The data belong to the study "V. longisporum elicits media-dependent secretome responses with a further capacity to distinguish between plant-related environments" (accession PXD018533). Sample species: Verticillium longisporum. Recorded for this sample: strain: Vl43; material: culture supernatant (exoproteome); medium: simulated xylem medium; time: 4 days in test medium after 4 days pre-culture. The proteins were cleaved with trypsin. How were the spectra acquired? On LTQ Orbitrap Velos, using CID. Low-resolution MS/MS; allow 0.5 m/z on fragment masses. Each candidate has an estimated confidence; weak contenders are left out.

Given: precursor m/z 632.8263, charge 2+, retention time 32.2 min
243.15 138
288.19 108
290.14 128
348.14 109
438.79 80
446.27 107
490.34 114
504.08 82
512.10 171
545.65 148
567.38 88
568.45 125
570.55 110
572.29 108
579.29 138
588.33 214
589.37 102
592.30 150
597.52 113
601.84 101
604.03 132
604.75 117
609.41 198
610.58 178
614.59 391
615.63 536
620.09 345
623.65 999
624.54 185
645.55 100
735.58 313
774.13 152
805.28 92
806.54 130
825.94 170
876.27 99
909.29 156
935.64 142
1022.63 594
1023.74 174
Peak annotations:
* 588.33 = y5
* 735.58 = y6 +F
* 806.54 = y7 +A
* 935.64 = y8 +E
* 1022.63 = y9 +S
* 512.10 = y9²⁺
* 243.15 = b2 +IE
* 805.28 = b7
* 623.65 = precursor-H2O²⁺
* 589.37 = y5 13C
* 1023.74 = y9 13C
Potential peptides:
* IESEAFQAEIK: 0.99
Mods: none | Formula: C56H89N13O20 | Theoretical neutral mass: 1263.6347 Da | Error: +2.7 ppm | Share of listed intensity explained: 40% | Bond coverage: 6 of 10 | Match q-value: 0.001 | Stretches of unproven order: I1-E2, A8-K11